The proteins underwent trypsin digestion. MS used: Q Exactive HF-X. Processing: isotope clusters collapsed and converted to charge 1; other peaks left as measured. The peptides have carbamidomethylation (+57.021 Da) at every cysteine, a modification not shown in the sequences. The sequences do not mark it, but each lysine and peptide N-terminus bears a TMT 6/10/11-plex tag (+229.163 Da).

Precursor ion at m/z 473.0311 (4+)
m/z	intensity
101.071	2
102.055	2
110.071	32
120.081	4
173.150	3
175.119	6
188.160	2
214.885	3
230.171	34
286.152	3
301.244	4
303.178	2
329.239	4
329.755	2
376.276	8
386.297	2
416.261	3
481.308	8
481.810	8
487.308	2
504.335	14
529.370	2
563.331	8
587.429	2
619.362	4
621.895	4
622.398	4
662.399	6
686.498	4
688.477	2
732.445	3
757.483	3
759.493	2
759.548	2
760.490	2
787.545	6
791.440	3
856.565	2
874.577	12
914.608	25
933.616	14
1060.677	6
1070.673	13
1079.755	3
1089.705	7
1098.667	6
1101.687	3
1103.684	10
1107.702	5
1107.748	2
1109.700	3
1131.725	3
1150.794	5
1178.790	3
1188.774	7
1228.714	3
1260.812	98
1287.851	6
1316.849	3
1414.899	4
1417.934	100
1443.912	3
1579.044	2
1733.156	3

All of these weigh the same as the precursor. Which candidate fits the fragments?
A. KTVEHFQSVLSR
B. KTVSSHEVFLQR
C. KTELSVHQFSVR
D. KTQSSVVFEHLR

Option B, KTVSSHEVFLQR.

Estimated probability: 99%
Matched peaks:
101.071	immonium Q
102.055	immonium E
110.071	immonium H
120.081	immonium F
175.119	y1
230.171	intact tag
286.152	y2-NH3
303.178	y2
416.261	y3
481.308	b5²⁺
481.810	b5²⁺ isotope
563.331	y4
587.429	b1
662.399	y5
688.477	b2
759.548	a3
787.545	b3
791.440	y6
856.565	b4-H2O
874.577	b4
1070.673	a6
1098.667	b6